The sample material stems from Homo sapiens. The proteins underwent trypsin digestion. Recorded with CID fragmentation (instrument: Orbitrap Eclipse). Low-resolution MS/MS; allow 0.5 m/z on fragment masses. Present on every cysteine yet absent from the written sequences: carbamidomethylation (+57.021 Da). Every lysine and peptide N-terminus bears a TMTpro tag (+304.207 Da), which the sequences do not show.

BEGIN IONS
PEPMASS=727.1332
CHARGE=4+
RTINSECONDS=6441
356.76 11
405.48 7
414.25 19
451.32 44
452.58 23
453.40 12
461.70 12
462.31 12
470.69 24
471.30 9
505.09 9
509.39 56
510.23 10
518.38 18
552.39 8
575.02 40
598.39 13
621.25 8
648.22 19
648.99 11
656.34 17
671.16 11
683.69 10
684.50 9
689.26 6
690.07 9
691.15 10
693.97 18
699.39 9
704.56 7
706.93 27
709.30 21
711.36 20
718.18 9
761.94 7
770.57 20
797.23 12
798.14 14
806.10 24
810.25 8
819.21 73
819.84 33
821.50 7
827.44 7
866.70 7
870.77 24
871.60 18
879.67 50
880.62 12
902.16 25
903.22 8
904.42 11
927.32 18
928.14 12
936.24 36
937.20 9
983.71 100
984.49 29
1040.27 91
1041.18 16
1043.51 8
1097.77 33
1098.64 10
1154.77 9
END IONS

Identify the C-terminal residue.
Lysine, i.e. K.

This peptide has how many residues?
The peptide is 20 residues long.

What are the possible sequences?
AGCEVTILFADLHAYLDNM[Oxidation]K, probability 99%

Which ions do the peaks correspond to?
y3^2+ at 356.76, y4^2+ at 414.25, y1 at 451.32, y6^2+ at 552.39, b8^2+ at 575.02, y2 at 598.39, y10^2+ at 770.57, b12^2+ at 798.14, y11^2+ at 806.10, y4-17 at 810.25, b5 at 821.50, y4 at 827.44, b13^2+ at 866.70, y12^2+ at 879.67, b14^2+ at 902.16, b6-18 at 904.42, y13^2+ at 936.24, b15^2+ at 983.71, b16^2+ at 1040.27, y15^2+ at 1043.51, b17^2+ at 1097.77, b18^2+ at 1154.77

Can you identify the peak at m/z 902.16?
It is b14^2+ at m/z 902.16: the first 14 residues (AGCEVTILFADLHA), charge 2+.

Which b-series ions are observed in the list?
b5, b8, b12, b13, b14, b15, b16, b17 and b18.

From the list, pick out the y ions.
y1, y2, y3, y4, y6, y10, y11, y12, y13 and y15.